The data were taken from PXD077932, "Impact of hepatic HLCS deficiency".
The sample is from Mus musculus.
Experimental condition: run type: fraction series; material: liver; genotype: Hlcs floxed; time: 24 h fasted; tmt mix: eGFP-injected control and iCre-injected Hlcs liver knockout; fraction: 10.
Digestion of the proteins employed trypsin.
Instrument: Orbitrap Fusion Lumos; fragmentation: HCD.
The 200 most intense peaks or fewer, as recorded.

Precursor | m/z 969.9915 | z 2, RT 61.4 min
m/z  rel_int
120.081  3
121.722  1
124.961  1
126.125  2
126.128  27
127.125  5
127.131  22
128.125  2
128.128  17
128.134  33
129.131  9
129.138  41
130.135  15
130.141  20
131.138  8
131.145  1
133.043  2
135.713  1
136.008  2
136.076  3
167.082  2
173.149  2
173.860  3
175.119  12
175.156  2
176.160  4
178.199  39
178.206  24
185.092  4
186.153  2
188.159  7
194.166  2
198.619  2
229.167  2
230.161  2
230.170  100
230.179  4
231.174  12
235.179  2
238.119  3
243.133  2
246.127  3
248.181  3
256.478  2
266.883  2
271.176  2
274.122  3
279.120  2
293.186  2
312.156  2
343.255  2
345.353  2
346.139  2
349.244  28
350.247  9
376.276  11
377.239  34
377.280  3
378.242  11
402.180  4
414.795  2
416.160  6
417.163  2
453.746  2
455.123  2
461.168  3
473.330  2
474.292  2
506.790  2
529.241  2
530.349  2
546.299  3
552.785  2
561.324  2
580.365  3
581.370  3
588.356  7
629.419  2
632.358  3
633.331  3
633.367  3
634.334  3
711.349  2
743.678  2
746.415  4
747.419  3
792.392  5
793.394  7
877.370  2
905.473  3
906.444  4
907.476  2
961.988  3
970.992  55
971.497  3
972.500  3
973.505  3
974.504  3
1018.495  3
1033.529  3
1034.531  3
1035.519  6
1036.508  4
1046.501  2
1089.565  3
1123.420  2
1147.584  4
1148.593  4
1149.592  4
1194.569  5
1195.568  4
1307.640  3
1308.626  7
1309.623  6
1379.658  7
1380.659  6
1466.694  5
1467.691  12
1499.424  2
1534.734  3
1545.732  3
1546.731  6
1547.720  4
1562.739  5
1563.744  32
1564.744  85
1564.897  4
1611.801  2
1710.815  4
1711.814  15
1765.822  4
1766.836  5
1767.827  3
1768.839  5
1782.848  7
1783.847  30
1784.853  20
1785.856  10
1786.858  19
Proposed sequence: (+229.16)-FPSAC(+57.02)LQC(+57.02)LSGSNIR 0.99
Mods: a TMT 6/10/11-plex tag on the N-terminus, carbamidomethylation on C5 and carbamidomethylation on C8
Bond coverage: 11 of 14
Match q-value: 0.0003
Taxon: Mus musculus
Precursor neutral mass: 1937.968 Da
What each peak is: 175.12 -> y1 +R, 546.30 -> y5, 633.33 -> y6 +S, 746.42 -> y7 +L, 906.44 -> y8 +C(+57.02), 1147.58 -> y10 +LQ, 1562.74 -> y14, 377.24 -> b1 +(+229.16)-F, 474.29 -> b2 +P, 561.32 -> b3 +S, 632.36 -> b4 +A, 792.39 -> b5 +C(+57.02), 905.47 -> b6 +L, 1033.53 -> b7 +Q, 271.18 -> y2-NH3, 349.24 -> a1, 120.08 -> Imm-F, 133.04 -> Imm-C(cam), 230.17 -> cleaved tag, 126.13 -> reporter, 126.13 -> reporter, 127.13 -> reporter, 127.13 -> reporter, 128.13 -> reporter, 128.13 -> reporter, 128.13 -> reporter, 129.13 -> reporter, 129.14 -> reporter, 130.14 -> reporter, 130.14 -> reporter, 131.14 -> reporter, 131.15 -> reporter, 231.17 -> cleaved tag 13C, 350.25 -> a1 13C, 378.24 -> b1 13C, 747.42 -> y7 13C, 1034.53 -> b7 13C, 1148.59 -> y10 13C, 1149.59 -> y10 13C2